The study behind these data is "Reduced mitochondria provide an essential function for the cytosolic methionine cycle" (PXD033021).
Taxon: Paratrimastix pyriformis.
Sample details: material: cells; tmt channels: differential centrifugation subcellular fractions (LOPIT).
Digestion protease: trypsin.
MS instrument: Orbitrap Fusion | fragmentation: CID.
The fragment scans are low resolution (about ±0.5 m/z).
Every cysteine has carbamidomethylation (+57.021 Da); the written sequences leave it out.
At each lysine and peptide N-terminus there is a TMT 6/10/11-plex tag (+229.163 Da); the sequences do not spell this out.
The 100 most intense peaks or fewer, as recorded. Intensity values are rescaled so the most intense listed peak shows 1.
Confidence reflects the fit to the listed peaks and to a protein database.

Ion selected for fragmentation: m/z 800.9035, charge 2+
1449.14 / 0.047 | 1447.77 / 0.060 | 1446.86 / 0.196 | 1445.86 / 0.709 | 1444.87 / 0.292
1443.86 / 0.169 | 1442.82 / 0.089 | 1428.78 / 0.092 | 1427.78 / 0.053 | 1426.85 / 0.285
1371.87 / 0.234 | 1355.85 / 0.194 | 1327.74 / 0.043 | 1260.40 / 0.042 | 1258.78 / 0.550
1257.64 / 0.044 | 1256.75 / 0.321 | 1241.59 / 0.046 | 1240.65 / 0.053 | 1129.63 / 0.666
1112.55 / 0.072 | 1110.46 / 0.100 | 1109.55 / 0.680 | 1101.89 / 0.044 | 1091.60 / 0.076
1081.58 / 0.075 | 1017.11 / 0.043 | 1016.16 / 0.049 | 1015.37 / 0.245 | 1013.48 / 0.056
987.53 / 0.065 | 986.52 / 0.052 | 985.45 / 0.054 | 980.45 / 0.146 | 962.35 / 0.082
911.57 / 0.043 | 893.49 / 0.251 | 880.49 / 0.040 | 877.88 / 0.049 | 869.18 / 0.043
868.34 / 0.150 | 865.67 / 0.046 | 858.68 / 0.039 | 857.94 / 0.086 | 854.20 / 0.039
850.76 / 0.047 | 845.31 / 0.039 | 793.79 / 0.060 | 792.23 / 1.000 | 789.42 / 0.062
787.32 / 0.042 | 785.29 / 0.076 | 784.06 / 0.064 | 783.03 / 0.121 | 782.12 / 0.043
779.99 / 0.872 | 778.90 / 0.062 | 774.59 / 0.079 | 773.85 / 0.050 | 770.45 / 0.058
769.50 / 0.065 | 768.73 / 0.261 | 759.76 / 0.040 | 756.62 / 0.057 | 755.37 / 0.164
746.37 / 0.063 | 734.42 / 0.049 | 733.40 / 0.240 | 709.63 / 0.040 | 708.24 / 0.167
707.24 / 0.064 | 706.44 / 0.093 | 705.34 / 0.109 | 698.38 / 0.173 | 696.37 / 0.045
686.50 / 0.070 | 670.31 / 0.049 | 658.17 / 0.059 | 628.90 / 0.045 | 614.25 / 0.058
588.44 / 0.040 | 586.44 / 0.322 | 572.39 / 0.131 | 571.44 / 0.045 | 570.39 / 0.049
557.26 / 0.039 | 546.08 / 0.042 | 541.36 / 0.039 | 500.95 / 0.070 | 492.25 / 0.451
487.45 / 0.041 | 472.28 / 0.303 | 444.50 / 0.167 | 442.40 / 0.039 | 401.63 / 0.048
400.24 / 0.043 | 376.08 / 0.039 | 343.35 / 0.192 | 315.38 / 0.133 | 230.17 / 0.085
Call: LENFCSEFVAR
Certainty: secure, 99%
Not ruled out: n/a
Molecular formula: C68[13C]4H110N17[15N]O21S
Theoretical neutral mass: 1599.7918 Da
Precursor mass error: +0.4 ppm
Share of listed intensity explained: 52%
Ions assigned:
315.38 a1
343.35 b1
444.50 a2
472.28 b2
492.25 y4
586.44 b3
705.34 a4
708.24 y6
733.40 b4
734.42 b4 M+1
792.23 p-H2O 2+
868.34 y7
869.18 y7 M+1
893.49 b5
962.35 b6-H2O
980.45 b6
1015.37 y8
1091.60 b7-H2O
1109.55 b7
1110.46 b7 M+1
1112.55 y9-NH3
1129.63 y9
1240.65 y10-H2O
1256.75 b8
1257.64 b8 M+1
1258.78 y10
1327.74 a9
1355.85 b9
1426.85 b10
1427.78 b10 M+1